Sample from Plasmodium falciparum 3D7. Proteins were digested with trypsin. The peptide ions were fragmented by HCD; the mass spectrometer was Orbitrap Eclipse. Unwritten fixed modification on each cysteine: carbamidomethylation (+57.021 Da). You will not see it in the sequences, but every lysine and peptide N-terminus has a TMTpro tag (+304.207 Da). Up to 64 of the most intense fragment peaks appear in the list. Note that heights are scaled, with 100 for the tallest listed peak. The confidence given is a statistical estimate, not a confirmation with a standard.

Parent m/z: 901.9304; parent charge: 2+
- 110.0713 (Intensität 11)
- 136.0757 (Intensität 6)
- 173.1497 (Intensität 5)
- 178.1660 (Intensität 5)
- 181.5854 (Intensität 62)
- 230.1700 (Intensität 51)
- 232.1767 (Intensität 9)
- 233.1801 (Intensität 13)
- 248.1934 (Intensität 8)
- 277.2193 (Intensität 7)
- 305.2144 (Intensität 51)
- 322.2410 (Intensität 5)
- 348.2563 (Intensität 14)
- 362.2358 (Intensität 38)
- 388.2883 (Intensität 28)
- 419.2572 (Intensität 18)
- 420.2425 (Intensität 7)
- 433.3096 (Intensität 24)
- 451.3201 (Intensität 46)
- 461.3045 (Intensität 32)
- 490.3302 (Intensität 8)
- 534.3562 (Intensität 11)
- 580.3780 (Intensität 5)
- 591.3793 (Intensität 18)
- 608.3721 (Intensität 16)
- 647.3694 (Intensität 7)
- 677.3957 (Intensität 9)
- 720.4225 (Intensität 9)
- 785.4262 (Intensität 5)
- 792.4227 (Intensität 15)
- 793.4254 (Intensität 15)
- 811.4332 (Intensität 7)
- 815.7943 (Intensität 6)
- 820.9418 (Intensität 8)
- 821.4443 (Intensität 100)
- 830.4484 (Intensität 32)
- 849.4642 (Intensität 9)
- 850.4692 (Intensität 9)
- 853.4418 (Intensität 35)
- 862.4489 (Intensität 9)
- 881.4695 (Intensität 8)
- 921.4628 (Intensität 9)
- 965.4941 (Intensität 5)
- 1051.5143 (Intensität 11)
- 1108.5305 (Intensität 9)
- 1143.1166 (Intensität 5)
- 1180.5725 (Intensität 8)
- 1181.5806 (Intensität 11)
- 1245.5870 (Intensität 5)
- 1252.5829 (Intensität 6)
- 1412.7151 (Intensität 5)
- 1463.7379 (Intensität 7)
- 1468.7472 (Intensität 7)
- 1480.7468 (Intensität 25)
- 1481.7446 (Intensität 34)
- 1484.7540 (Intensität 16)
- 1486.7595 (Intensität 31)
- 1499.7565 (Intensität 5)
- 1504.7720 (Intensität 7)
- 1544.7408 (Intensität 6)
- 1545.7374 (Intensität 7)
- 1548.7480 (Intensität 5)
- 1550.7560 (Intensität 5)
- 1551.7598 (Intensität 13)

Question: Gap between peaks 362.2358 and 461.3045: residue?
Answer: Peak-to-peak difference 99.0687; matches valine (V), residue mass 99.0684.

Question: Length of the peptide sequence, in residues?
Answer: It has 10 residues.

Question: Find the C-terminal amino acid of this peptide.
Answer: Lysine, K.

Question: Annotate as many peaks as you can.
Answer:
- 451.3201: y1 +K
- 362.2358: b1 +G
- 461.3045: b2 +V
- 608.3721: b3 +F
- 534.3562: y2-64
- 591.3793: y3-64
- 720.4225: y4-64
- 849.4642: y5-64
- 677.3957: b4-98
- 792.4227: b5-98
- 921.4628: b6-98
- 433.3096: a2
- 580.3780: a3
- 305.2144: cleaved tag
- 793.4254: b5-98 iso1
- 850.4692: y5-64 iso1

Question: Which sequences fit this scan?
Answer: GVFS[Phospho]DEEGM[Oxidation]K (very high)

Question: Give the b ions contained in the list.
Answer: b1, b2 and b3.

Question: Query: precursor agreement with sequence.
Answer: A theoretical m/z of 901.9300 puts the error at +0.4 ppm.